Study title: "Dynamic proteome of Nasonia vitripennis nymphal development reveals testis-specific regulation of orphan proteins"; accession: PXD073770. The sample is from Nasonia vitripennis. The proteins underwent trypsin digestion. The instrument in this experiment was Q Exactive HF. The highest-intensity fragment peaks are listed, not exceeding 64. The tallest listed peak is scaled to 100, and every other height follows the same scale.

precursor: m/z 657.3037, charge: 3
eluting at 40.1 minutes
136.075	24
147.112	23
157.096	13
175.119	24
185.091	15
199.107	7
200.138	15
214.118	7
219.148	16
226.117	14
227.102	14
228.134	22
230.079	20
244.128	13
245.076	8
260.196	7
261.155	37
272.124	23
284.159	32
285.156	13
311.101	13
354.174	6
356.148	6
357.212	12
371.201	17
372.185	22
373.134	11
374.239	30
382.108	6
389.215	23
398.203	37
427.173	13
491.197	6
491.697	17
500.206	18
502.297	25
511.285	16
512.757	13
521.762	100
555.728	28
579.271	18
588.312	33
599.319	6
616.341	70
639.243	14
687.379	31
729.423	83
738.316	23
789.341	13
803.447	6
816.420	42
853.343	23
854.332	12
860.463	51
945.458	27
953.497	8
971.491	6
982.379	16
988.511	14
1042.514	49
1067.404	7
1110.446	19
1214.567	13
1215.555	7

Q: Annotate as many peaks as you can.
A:
mz,ion
147.112,y(1)
200.138,internal LN-CO
228.134,internal LN
244.128,y(2)-NH3
245.076,internal DE
261.155,y(2)
357.212,internal KEV
371.201,y(3)-H2O
372.185,y(3)-NH3
373.134,internal DEQ
382.108,b(3)
389.215,y(3)
427.173,b(7)++
491.697,b(8)++
502.297,y(4)
555.728,b(9)++
599.319,y(5)-NH3
616.341,y(5)
639.243,b(5)
729.423,y(6)
738.316,b(6)
789.341,b(7)-CH4SO
853.343,b(7)
860.463,y(7)
971.491,y(8)-NH3
982.379,b(8)
988.511,y(8)
1110.446,b(9)
1214.567,y(10)-H2O
1215.555,y(10)-NH3

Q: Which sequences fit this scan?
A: M[Oxidation]SM[Oxidation]KEVDEQMLNIQNK
Est. probability: 99%
Probable second peptide in the scan: VGDPEEVNALDR (2+), giving b(2) 157.096, y(1) 175.119, b(3) 272.124, y(5) 588.312, y(6) 687.379, y(7) 816.420, y(8) 945.458, y(9) 1042.514